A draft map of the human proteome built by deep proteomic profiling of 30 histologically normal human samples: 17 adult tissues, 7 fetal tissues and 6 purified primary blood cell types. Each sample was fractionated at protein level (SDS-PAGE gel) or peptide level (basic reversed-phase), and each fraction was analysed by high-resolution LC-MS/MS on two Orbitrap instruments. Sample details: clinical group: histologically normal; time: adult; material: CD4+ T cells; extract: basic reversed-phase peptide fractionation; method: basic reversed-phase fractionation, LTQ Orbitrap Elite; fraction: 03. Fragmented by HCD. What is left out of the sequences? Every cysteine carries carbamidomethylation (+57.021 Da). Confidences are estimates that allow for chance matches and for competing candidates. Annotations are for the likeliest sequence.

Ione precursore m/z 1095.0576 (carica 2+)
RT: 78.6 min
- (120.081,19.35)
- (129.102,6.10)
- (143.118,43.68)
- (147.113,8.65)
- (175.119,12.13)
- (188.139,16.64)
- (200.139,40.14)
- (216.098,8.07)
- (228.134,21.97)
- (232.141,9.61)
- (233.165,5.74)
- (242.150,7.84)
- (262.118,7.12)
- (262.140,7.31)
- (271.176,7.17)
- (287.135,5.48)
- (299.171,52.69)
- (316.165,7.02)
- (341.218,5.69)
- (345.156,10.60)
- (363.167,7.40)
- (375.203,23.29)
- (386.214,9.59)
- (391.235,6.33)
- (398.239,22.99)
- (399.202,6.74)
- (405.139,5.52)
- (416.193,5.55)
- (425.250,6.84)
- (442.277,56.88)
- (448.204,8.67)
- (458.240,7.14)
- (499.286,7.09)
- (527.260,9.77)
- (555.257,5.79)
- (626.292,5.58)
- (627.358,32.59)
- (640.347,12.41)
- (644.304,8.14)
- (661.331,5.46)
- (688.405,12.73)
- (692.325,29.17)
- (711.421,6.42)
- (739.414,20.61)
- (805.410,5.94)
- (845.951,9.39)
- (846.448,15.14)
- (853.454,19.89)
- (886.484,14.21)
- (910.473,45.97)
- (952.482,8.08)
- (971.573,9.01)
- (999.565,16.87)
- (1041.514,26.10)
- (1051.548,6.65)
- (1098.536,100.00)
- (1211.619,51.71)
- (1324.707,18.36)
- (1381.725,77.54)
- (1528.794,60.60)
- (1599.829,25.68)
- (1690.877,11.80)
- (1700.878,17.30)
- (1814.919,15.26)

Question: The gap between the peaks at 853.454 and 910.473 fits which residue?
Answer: The spacing of 57.019 matches glycine (G), whose residue mass is 57.021.

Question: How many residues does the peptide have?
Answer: The peptide has 21 residues.

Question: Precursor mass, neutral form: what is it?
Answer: 2188.101 Da; that is (m/z − 1.00728) times 2.

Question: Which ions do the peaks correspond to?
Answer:
- 175.119: y1 +R
- 232.141: y2 +G
- 442.277: y4 +PL
- 627.358: y6 +GQ
- 853.454: y8 +PE
- 910.473: y9 +G
- 1041.514: y10 +M
- 1098.536: y11 +G
- 1211.619: y12 +L
- 1324.707: y13 +L
- 1381.725: y14 +G
- 1528.794: y15 +F
- 1599.829: y16 +A
- 1700.878: y17 +T
- 1814.919: y18 +N
- 228.134: b2 +NL
- 375.203: b3 +F
- 661.331: b6 +NTA
- 425.250: y4-NH3
- 644.304: b6-NH3
- 200.139: a2
- 216.098: int. NT
- 262.118: int. FN
- 287.135: int. NTA
- 341.218: int. GLLG
- 345.156: int. FNT-H2O
- 363.167: int. FNT
- 120.081: F immonium

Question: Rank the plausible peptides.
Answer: NLFNTAFGLLGMGPEGQPLGR
Confidence: almost certain

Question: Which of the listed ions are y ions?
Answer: y1, y2, y4, y6, y8, y9, y10, y11, y12, y13, y14, y15, y16, y17 and y18.

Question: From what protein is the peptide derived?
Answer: Major vault protein (MVP, Q14764), residues 840 to 860.